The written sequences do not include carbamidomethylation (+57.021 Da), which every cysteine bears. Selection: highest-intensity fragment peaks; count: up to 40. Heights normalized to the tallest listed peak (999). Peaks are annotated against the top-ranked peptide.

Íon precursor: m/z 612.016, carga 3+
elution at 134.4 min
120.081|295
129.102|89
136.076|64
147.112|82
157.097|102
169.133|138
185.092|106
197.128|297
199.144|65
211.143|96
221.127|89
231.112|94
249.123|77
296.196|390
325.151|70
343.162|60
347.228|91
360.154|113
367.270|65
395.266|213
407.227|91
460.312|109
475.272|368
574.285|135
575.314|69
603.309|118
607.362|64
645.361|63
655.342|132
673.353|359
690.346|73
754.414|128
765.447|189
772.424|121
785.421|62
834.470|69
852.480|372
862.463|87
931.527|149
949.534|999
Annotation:
y9 949.534
internal PVV 296.196
y8 852.480
y9++ 475.272
b6 673.353
internal PV 197.128
Imm-F 120.081
internal PVVV 395.266
y7 765.447
y9-H2O 931.527
internal PV-CO 169.133
b5 574.285
b6-H2O 655.342
b7-H2O 754.414
b7 772.424
internal PSGTFL 603.309
b3-H2O 360.154
y4 460.312
internal PS 185.092
internal PS-CO 157.097
internal LP 211.143
b2-H2O 231.112
y3 347.228
a2 221.127
y1-H2O 129.102
y1 147.112
b2 249.123
y8-H2O 834.470
internal VV 199.144
a6 645.361
internal PSGT 343.162
Possible identities:
#1 FTEPVVVLPSGTFLSLK - 99%
Mods: none; Chemical formula: C88H140N18O24; Calculated monoisotopic mass: 1833.0288 Da; Share of listed intensity explained: 90%; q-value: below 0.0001; Protein: Syntaxin-binding protein 5-like (Stxbp5l, Q5DQR4); Residues: 876-892; Taxon: Mus musculus

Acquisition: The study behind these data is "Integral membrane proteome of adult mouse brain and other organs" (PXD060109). The sample material stems from Mus musculus. Conditions of this sample: genotype: wild type; material: forebrain; extract: integral membrane fraction (carbonate-extracted); time: adult. Digestion was done with trypsin.